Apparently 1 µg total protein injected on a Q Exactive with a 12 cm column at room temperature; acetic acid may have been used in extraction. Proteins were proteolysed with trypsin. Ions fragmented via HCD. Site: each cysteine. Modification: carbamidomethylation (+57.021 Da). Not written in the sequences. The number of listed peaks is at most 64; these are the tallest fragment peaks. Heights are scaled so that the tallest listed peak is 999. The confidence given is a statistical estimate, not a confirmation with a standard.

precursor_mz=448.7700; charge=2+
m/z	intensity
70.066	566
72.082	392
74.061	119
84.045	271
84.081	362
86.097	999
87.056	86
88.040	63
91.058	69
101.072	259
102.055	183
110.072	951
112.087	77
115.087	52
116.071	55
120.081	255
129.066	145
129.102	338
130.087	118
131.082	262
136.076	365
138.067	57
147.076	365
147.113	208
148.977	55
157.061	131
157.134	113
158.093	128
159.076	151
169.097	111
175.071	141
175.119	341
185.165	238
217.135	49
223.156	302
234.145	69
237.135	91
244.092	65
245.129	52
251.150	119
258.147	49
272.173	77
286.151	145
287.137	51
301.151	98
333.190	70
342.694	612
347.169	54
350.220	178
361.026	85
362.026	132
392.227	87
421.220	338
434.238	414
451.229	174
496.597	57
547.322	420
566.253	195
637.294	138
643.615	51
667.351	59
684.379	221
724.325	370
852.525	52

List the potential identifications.
- IVHITSAR, confident

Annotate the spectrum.
imm L/I (86.097) | imm H (110.072) | y6^2 (342.694) | y5 (547.322) | y4 (434.238) | imm V (72.082) | y1 (175.119) | a2 (185.165) | y6 (684.379) | b3 (350.220) | y1-NH3 (158.093) | imm T (74.061) | y7^2 (392.227) | imm R-NH3 (112.087) | y3 (333.190) | y6-NH3 (667.351)

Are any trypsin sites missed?
No.